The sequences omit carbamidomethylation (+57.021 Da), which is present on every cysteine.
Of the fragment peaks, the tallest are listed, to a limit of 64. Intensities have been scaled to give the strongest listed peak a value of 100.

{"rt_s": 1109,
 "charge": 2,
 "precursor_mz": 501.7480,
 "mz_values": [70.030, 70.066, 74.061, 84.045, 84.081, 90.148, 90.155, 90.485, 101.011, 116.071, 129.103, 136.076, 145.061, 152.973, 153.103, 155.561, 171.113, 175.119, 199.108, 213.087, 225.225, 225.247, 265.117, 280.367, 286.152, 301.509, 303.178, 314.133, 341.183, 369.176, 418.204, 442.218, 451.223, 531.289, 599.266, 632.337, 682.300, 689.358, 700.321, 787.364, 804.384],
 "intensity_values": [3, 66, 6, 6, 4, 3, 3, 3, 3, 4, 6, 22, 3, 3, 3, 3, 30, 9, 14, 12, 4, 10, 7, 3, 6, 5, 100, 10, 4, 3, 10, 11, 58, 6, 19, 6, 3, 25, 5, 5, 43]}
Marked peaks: 175.119 [y1 +R], 303.178 [y2 +Q], 418.204 [y3 +D], 531.289 [y4 +I], 632.337 [y5 +T], 689.358 [y6 +G], 804.384 [y7 +N[Deamidated]], 451.223 [y8(2+) +P], 199.108 [b2 +TP], 314.133 [b3 +N[Deamidated]], 700.321 [b7], 286.152 [y2-NH3], 787.364 [y7-NH3], 442.218 [y8-H2O(2+)], 682.300 [b7-H2O], 74.061 [a1], 171.113 [a2], 213.087 [int. PN[Deamidated]], 599.266 [int. PN[Deamidated]GTID], 70.066 [imm. P], 84.045 [imm. Q-NH3]
What it could be: {"TPN[Deamidated]GTIDQR": "confident"}
PTMs: deamidation on N3 | Calculated monoisotopic mass: 1001.4778 Da | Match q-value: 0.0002 | Measured neutral mass: 1001.481 Da

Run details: The biological material was derived from Streptomyces peucetius subsp. caesius. Protein cleavage by trypsin. The spectra come from Q Exactive HF, and fragmentation was by HCD.